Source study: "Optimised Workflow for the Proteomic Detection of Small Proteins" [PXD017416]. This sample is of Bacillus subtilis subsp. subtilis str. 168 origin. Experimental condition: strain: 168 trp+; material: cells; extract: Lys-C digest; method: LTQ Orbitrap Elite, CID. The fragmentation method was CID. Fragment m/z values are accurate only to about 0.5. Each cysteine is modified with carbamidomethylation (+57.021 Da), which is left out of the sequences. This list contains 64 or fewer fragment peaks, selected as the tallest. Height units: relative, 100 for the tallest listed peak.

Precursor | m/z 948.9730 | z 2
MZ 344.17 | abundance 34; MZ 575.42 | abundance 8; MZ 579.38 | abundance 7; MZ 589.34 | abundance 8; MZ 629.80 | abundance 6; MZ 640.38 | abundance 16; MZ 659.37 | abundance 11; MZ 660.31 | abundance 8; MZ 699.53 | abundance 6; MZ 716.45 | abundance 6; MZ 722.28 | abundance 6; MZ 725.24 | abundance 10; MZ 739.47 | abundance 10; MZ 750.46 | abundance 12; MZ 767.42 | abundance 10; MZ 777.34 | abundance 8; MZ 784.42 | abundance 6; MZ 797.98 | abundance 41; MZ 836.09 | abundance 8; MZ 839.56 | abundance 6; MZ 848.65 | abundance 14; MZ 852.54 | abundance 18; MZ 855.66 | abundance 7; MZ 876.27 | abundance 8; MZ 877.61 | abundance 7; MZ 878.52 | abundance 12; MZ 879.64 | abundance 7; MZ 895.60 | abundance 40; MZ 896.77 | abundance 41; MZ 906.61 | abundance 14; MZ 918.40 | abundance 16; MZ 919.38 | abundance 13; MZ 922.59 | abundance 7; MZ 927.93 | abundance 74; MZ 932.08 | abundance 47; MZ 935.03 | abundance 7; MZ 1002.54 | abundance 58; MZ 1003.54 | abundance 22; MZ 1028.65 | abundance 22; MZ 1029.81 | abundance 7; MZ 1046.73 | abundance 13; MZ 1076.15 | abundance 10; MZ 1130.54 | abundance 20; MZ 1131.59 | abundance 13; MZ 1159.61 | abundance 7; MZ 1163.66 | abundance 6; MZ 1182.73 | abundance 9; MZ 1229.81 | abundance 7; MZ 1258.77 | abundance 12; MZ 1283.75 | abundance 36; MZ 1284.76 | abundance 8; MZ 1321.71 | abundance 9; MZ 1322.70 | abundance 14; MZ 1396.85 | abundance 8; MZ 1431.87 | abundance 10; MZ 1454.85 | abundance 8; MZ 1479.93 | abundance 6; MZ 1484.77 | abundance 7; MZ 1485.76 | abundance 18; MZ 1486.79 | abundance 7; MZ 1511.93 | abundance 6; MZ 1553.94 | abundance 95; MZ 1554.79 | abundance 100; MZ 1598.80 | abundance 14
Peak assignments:
ion	m/z
y_3 +PVE	344.17
y_9	1002.54
y_10 +Q	1130.54
b_7	767.42
b_8 +Q	895.60
b_13	1454.85
b_14 +V	1553.94
y_14-H2O	1511.93
b_7-NH3	750.46
b_8-H2O	877.61
b_8-NH3	878.52
a_6	640.38
a_7	739.47
b_8-NH3 isotope	879.64
y_9 isotope	1003.54
y_10 isotope	1131.59
b_14 isotope	1554.79
Assignment: [Carbamyl]-VKPVSNVQPTDDMVPVE - 25%; alternatively anything else - 75%
Measured neutral mass: 1895.931 Da